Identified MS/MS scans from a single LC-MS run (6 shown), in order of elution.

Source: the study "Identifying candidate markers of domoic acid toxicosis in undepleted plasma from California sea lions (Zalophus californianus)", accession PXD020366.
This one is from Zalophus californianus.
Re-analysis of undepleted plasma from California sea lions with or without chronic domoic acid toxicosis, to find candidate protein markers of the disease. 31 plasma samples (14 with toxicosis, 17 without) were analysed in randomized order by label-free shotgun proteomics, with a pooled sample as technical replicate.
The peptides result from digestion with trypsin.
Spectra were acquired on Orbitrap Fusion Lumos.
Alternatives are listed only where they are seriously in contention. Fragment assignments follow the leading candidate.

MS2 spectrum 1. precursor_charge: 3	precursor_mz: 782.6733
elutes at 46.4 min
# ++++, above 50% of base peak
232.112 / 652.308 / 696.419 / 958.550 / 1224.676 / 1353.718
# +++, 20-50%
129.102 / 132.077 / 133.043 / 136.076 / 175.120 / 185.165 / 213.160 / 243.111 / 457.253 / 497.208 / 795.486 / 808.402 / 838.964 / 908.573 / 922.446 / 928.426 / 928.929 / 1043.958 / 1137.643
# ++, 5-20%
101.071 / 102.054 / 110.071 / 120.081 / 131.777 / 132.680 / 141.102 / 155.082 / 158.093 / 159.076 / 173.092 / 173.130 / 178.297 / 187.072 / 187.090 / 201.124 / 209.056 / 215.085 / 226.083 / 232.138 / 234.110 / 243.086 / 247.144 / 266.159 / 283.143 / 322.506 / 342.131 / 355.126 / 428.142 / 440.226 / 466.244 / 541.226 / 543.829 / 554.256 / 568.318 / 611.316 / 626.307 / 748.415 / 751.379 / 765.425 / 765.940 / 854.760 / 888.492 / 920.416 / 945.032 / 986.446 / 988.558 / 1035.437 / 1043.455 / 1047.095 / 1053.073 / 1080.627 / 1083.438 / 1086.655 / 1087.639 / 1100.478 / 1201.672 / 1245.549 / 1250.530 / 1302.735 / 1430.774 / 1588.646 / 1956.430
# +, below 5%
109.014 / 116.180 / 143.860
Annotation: y1 = 175.120 | y3 = 466.244 | y5 = 652.308 | y6 = 751.379 | y7 = 808.402 | y8 = 922.446 | y10 = 1245.549 | y15 2+ = 928.426 | y17 2+ = 1043.455 | b9 = 1100.478 | y1-NH3 = 158.093 | b9-NH3 = 1083.438 | a1 = 133.043 | a2 = 232.112 | internal PED = 342.131 | immonium Q = 101.071 | immonium E = 102.054 | immonium Y = 136.076 | y15 2+ isotope = 928.929 | y17 2+ isotope = 1043.958
Assignment: C[+57.0215]VDDLRPEDC[+57.0215]YNGVGEQYR at M+1 (confident)
Modified residues: carbamidomethylation on C1 and carbamidomethylation on C10 | Taxon: Zalophus californianus | Neutral mass: 2344.998 Da (M+1 peak) | Order taken from the database: C1-V2, L5-D9, C10-Y11, G15-E16, Q17-Y18

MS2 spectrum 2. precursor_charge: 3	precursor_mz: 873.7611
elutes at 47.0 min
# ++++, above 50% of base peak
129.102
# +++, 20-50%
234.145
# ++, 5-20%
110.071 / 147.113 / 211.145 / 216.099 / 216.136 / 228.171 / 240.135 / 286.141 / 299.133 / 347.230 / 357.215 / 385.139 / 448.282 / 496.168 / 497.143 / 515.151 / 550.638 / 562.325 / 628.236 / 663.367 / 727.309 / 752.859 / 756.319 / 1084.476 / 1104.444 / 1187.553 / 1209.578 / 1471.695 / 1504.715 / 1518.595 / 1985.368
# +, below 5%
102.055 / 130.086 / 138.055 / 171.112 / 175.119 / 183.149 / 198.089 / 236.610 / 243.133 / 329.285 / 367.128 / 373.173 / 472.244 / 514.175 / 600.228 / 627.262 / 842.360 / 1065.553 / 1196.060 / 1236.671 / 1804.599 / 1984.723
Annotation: y1 = 147.113 | y2 = 234.145 | y3 = 347.230 | y4 = 448.282 | y5 = 562.325 | y6 = 663.367 | y11 = 1209.578 | y14 = 1504.715 | y14 2+ = 752.859 | y22 2+ = 1196.060 | b2 = 228.171 | b3 = 357.215 | b4 = 472.244 | y1-H2O = 129.102 | y1-NH3 = 130.086 | y2-H2O = 216.136 | y22-NH3 2+ = 1187.553 | b2-NH3 = 211.145 | internal KED = 373.173 | immonium E = 102.055 | immonium H = 110.071
Assignment: VKEDGTELELTGHGSC[+57.0215]EITNTLSK at M+1 (probable)
Modified residues: carbamidomethylation on C16 | Taxon: Zalophus californianus | Neutral mass: 2618.261 Da (M+1 peak) | Order taken from the database: V1-K2, G5-L10, T11-H13, G14-I18

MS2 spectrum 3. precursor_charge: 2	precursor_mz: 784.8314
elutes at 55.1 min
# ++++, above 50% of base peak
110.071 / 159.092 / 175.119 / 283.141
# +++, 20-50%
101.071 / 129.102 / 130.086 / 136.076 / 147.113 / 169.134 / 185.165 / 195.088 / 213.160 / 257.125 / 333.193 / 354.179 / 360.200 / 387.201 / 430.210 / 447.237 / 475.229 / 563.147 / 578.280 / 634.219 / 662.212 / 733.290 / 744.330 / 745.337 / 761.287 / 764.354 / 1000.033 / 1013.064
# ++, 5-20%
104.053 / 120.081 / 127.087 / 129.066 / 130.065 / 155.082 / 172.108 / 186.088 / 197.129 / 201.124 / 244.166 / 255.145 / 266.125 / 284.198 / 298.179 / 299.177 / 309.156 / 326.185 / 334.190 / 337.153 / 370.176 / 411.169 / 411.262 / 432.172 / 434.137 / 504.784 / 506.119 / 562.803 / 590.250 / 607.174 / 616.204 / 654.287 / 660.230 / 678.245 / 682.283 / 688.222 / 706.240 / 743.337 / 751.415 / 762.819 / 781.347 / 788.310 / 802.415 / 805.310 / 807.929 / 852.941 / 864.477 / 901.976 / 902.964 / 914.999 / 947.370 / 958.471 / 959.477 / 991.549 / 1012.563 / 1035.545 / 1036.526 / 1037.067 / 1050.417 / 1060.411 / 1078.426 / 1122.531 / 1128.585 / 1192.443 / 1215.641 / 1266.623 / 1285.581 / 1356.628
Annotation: y1 = 147.113 | y2 = 333.193 | y3 = 447.237 | y4 = 578.280 | y5 = 764.354 | b2 = 195.088 | b4 = 411.169 | b6 = 607.174 | b7 = 706.240 | b8 = 805.310 | y1-H2O = 129.102 | y1-NH3 = 130.086 | y3-NH3 = 430.210 | b7-H2O = 688.222 | a7 = 678.245 | internal WMN = 432.172 | immonium M = 104.053 | immonium H = 110.071 | immonium W = 159.092
Assignment: HGTDDGVVWMNWK with an aluminium ion in place of three protons (+23.958 Da) (unlocalised) (probable)
Taxon: Zalophus californianus | Neutral mass: 1567.648 Da

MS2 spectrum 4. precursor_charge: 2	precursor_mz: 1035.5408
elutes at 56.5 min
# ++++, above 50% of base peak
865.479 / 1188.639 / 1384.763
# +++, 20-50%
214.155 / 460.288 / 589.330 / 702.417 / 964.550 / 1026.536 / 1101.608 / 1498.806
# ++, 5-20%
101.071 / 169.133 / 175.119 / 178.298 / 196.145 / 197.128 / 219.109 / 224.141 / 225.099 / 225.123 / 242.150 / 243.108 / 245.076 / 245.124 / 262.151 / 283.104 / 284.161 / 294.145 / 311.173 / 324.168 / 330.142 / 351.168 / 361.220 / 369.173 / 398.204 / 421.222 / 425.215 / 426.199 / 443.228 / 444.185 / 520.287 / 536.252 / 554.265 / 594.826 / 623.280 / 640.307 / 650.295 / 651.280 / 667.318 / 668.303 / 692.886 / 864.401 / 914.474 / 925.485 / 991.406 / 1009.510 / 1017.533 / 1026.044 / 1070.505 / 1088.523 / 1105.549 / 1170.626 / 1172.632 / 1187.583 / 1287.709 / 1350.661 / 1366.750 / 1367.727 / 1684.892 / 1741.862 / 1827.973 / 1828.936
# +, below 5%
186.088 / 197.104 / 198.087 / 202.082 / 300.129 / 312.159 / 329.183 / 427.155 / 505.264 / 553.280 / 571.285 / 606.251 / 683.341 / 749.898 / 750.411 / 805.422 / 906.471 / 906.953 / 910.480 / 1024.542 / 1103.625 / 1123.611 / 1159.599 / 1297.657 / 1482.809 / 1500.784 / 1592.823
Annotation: y1 = 175.119 | y2 = 262.151 | y3 = 361.220 | y4 = 460.288 | y5 = 589.330 | y6 = 702.417 | y7 = 865.479 | y8 = 964.550 | y9 = 1101.608 | y10 = 1188.639 | y10 2+ = 594.826 | y11 = 1287.709 | y12 = 1384.763 | y12 2+ = 692.886 | y13 = 1498.806 | y13 2+ = 749.898 | y17 2+ = 914.474 | b2 = 242.150 | b3 = 329.183 | b5 = 443.228 | b6 = 571.285 | b11 = 1105.549 | b11 2+ = 553.280 | y2-NH3 = 245.124 | y10-H2O = 1170.626 | y12-H2O = 1366.750 | y12-NH3 = 1367.727 | y14-NH3 2+ = 805.422 | b2-H2O = 224.141 | b2-NH3 = 225.123 | b3-H2O = 311.173 | b3-NH3 = 312.159 | b4-NH3 = 369.173 | b5-H2O = 425.215 | b5-NH3 = 426.199 | b6-NH3 = 554.265 | b7-H2O = 667.318 | b7-NH3 = 668.303 | b11-NH3 = 1088.523 | b12-NH3 = 1187.583 | b13-NH3 = 1350.661 | a1 = 101.071 | a2 = 214.155 | precursor-H2O 2+ = 1026.044 | precursor-NH3 2+ = 1026.536 | internal PV-CO = 169.133 | internal GQ = 186.088 | internal SH-CO = 197.104 | internal PV = 197.128 | internal SGG = 202.082 | internal SH = 225.099 | internal QN = 243.108 | internal PVS = 284.161 | internal GQN = 300.129 | internal VSH = 324.168 | internal SGGQ = 330.142 | internal NPVS = 398.204 | internal PVSH = 421.222 | internal VYLE = 505.264 | internal PVSHV = 520.287
Assignment: QLSGGQNPVSHVYLEVVSR at M+1 (confident)
Modified residues: none | Taxon: Zalophus californianus | Neutral mass: 2069.067 Da (M+1 peak) | Order taken from the database: Q1-L2

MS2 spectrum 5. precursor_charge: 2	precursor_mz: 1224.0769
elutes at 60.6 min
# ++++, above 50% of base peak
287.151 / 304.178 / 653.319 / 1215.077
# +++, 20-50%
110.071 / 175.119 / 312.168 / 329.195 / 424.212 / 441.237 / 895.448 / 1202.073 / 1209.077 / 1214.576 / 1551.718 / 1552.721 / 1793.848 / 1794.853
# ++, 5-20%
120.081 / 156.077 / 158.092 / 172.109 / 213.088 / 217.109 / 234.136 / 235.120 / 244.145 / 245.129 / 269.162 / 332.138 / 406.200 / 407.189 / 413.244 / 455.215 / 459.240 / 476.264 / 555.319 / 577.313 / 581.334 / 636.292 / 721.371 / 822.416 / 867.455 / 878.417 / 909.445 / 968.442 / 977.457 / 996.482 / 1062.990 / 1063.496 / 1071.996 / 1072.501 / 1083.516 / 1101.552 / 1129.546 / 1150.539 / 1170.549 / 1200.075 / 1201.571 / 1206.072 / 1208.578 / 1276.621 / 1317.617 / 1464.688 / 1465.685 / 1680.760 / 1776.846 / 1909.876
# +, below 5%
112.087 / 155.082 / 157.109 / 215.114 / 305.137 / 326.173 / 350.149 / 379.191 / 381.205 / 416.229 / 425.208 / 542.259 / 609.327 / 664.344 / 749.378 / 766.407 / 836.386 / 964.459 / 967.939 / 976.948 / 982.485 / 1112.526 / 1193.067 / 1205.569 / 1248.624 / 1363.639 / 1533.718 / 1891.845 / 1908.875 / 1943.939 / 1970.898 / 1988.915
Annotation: y1 = 175.119 | y3 = 329.195 | y4 = 476.264 | y5 = 577.313 | y6 = 664.344 | y7 = 721.371 | y8 = 822.416 | y9 = 909.445 | y10 = 996.482 | y11 = 1083.516 | y11 2+ = 542.259 | y12 = 1170.549 | y13 = 1317.617 | y14 = 1464.688 | y15 = 1551.718 | y16 = 1680.760 | y17 = 1793.848 | y18 = 1908.875 | y20 2+ = 1071.996 | b2 = 304.178 | b3 = 441.237 | b5 = 653.319 | b6 = 766.407 | b7 = 895.448 | b8 = 982.485 | b9 = 1129.546 | b10 = 1276.621 | b11 = 1363.639 | b18 = 1970.898 | y1-H2O = 157.109 | y1-NH3 = 158.092 | y2-NH3 = 215.114 | y3-NH3 = 312.168 | y4-NH3 = 459.240 | y15-H2O = 1533.718 | y18-NH3 = 1891.845 | y19-NH3 = 1988.915 | y20-H2O 2+ = 1062.990 | b2-NH3 = 287.151 | b3-NH3 = 424.212 | b5-NH3 = 636.292 | b6-NH3 = 749.378 | b7-NH3 = 878.417 | b8-H2O = 964.459 | b9-NH3 = 1112.526 | b18-H2O 2+ = 976.948 | a3 = 413.244 | a7 = 867.455 | a9 = 1101.552 | a10 = 1248.624 | precursor-H2O 2+ = 1214.576 | precursor-NH3 2+ = 1215.077 | internal PG = 155.082 | internal PD = 213.088 | internal HP = 235.120 | internal FP = 245.129 | internal PDL = 326.173 | internal HPD = 350.149 | internal PDLE = 455.215 | immonium H = 110.071 | immonium R-NH3 = 112.087 | immonium F = 120.081 | b18-H2O 2+ isotope = 977.457 | y20-H2O 2+ isotope = 1063.496 | y20 2+ isotope = 1072.501 | y14 isotope = 1465.685 | y15 isotope = 1552.721 | y17 isotope = 1794.853 | y18 isotope = 1909.876
Assignment: FRHPDLESFFSSSSTGSTFPGR at M+1 (confident)
Modified residues: none | Taxon: Zalophus californianus | Neutral mass: 2446.139 Da (M+1 peak) | Order taken from the database: F1-R2, P20-G21

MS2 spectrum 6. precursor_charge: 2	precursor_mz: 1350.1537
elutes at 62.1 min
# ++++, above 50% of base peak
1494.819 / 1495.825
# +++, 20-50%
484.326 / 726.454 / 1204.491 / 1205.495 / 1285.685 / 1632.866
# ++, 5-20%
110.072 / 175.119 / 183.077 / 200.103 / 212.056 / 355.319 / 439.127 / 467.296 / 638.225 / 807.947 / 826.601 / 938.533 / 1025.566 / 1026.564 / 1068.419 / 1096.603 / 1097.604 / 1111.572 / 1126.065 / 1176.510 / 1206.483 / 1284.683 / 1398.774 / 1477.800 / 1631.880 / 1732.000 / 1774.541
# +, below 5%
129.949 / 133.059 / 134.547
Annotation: y1 = 175.119 | y4 = 484.326 | y6 = 726.454 | y8 = 938.533 | y9 = 1025.566 | y10 = 1096.603 | y12 = 1284.683 | y14 = 1494.819 | y15 = 1631.880 | b2 = 200.103 | b5 = 638.225 | b10 = 1204.491 | y4-NH3 = 467.296 | y14-NH3 = 1477.800 | b2-NH3 = 183.077 | internal YDC[+57.0215] = 439.127 | immonium H = 110.072 | y9 isotope = 1026.564 | y10 isotope = 1097.604 | b10 isotope = 1205.495 | y12 isotope = 1285.685 | y14 isotope = 1495.825
Assignment: AQYDC[+57.0215]LGC[+57.0215]VHPISTASPDLEPVLR at M+1 (probable)
Modified residues: carbamidomethylation on C5 and carbamidomethylation on C8 | Taxon: Zalophus californianus | Neutral mass: 2698.293 Da (M+1 peak) | Order taken from the database: A1-Q2, Y3-C5, L6-V9, P11-I12, S13-T14, P17-D18, L19-E20, P21-L23